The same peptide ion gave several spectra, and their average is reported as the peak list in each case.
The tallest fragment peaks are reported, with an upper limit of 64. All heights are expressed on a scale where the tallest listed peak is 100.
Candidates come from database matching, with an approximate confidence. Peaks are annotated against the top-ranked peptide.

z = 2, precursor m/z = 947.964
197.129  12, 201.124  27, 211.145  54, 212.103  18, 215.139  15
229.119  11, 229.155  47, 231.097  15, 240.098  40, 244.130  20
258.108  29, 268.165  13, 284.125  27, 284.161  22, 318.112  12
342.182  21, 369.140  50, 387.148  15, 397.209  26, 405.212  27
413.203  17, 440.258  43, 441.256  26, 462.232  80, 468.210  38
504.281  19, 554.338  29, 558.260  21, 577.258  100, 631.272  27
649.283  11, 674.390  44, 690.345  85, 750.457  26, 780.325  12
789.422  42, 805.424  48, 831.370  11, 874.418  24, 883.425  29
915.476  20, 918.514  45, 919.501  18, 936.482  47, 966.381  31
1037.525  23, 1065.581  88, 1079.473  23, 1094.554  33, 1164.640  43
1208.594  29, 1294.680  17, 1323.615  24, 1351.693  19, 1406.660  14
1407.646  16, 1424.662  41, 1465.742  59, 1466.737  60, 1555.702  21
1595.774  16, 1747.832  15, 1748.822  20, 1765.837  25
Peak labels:
m/z 405.212: y3
m/z 462.232: y4
m/z 577.258: y5
m/z 690.345: y6
m/z 789.422: y7
m/z 936.482: y8
m/z 1037.525: y9
m/z 1094.554: y10
m/z 1208.594: y11
m/z 1323.615: y12
m/z 1424.662: y13
m/z 211.145: b2
m/z 1406.660: y13-H2O
m/z 1407.646: y13-NH3
Best match: IPLM(+15.99)TDNGTFVIN(+0.98)GTER
P(correct): 0.99
Modified residues: oxidation on M4 and deamidation on N13 | Chemical formula: C81H131N21O29S | Calculated monoisotopic mass: 1893.9142 Da | Matched intensity: 31% | Source protein: DNA-directed RNA polymerase subunit beta (rpoB, P0A8V2) | Residues: 127-143 | Species: Escherichia coli | Order taken from the database: I1-P2, L3-M4, T15-R17

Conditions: The sample originates from Escherichia coli. Acquired with HCD fragmentation.